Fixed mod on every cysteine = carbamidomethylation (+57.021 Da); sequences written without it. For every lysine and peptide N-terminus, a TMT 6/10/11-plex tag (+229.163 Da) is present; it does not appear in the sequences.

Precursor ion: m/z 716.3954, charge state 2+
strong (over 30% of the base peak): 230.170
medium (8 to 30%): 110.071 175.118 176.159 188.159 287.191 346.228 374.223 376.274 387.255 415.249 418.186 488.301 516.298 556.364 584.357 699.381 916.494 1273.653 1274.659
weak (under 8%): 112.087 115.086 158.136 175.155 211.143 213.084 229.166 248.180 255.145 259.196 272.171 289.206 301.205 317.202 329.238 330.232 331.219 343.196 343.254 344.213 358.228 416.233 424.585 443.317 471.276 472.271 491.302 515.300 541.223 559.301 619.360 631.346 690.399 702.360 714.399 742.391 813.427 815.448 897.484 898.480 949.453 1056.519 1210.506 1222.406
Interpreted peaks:
* 230.170 = whole tag
* 259.196 = a1
* 287.191 = b1
* 376.274 = y1
* 387.255 = a2
* 415.249 = b2
* 488.301 = a3
* 491.302 = y2
* 516.298 = b3
* 541.223 = int. PEAGAD
* 619.360 = y4
* 690.399 = y5
* 714.399 = a5
* 742.391 = b5
* 813.427 = b6
* 898.480 = y7-H2O
* 916.494 = y7
* 1056.519 = b9
Best hit: GQTPEAGADK (0.99)
Elemental formula: C55[13C]8H104N14[15N]2O21 | Precursor mass error: -0.6 ppm | Intensity explained: 44% | Bond coverage: 7 of 9 | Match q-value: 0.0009 | Species: Homo sapiens | Observed mass: 1430.776 Da | Stretches of unproven order: P4-E5, G7-A8

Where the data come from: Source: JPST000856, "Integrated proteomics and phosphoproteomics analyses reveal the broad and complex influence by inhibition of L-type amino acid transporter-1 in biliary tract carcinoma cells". The biological material was derived from Homo sapiens. Sample details: strain: KKU-100; material: biliary tract cancer cells; extract: whole proteome. The enzyme used for digestion was trypsin. The measurements were made on Q Exactive.